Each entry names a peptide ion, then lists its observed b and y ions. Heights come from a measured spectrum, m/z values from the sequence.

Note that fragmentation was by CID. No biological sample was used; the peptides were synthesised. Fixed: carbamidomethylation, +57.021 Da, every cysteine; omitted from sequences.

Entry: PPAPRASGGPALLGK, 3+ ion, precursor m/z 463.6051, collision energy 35
204.134 30 y2
317.218 20 y3
430.302 10 y4
480.257 40 b11 2+
536.799 160 b12 2+
562.333 80 y12 2+
593.341 30 b13 2+
597.851 60 y13 2+
598.392 70 y6
621.851 10 b14 2+
646.378 999 y14 2+

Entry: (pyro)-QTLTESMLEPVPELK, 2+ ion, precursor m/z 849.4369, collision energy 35
260.197 70 y2
326.171 20 b3
389.239 10 y3
427.219 50 b4
486.292 929 y4
528.294 10 y9 2+
556.261 90 b5
571.810 10 y10 2+
585.361 20 y5
636.331 10 y11 2+
643.293 80 b6
682.413 999 y6
686.855 40 y12 2+
743.397 20 y13 2+
774.334 180 b7
793.921 120 y14 2+
811.456 669 y7
887.418 559 b8
924.540 260 y8
1016.461 789 b9
1055.581 80 y9
1113.513 20 b10
1142.613 160 y10
1212.582 380 b11
1271.655 20 y11
1438.677 30 b13
1551.761 50 b14

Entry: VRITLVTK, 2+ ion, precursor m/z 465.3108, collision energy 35
147.113 140 y1
248.160 350 y2
256.177 40 b2
341.734 10 b6 2+
347.229 70 y3
369.261 40 b3
392.258 80 b7 2+
415.777 20 y7 2+
460.313 20 y4
470.309 20 b4
561.361 30 y5
583.393 200 b5
674.445 90 y6
682.461 999 b6
783.509 529 b7

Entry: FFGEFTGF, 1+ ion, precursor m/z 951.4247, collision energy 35
295.144 40 b2
324.155 40 y3
352.166 40 b3
471.224 210 y4
481.208 350 b4
600.266 280 y5
628.277 430 b5
657.288 190 y6
729.324 609 b6
786.346 999 b7
804.356 220 y7

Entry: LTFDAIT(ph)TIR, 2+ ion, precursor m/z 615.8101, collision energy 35
175.119 40 y1
215.139 130 b2
288.203 210 y2
342.178 20 y5 2+
377.697 20 y6 2+
389.251 80 y3
435.210 40 y7 2+
477.234 200 b4
508.744 390 y8 2+
548.271 310 b5
559.268 240 y9 2+
570.265 999 y4
661.356 330 b6
683.349 649 y5
754.386 320 y6
842.370 10 b7
869.413 280 y7
943.417 20 b8
1016.481 450 y8
1056.501 90 b9
1117.529 50 y9

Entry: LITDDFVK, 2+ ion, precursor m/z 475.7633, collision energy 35
227.175 250 b2
328.223 20 b3
362.679 10 y6 2+
393.250 10 y3
419.221 40 y7 2+
443.250 20 b4
508.277 20 y4
558.277 10 b5
623.304 40 y5
724.351 999 y6
804.414 20 b7
837.435 20 y7

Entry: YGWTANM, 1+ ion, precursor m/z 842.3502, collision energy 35
264.101 75 y2
335.138 37 y3
407.171 200 b3
436.186 250 y4
508.219 337 b4
579.256 999 b5
622.265 287 y5
679.287 37 y6
693.299 849 b6

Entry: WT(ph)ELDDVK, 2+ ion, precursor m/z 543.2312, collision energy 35
246.181 999 y2
295.163 30 y5 2+
359.685 110 y6 2+
361.208 220 y3
368.101 150 b2
476.235 280 y4
497.143 70 b3
589.319 240 y5
610.227 100 b4
718.362 420 y6
725.254 340 b5
840.281 470 b6
899.376 190 y7
939.350 30 b7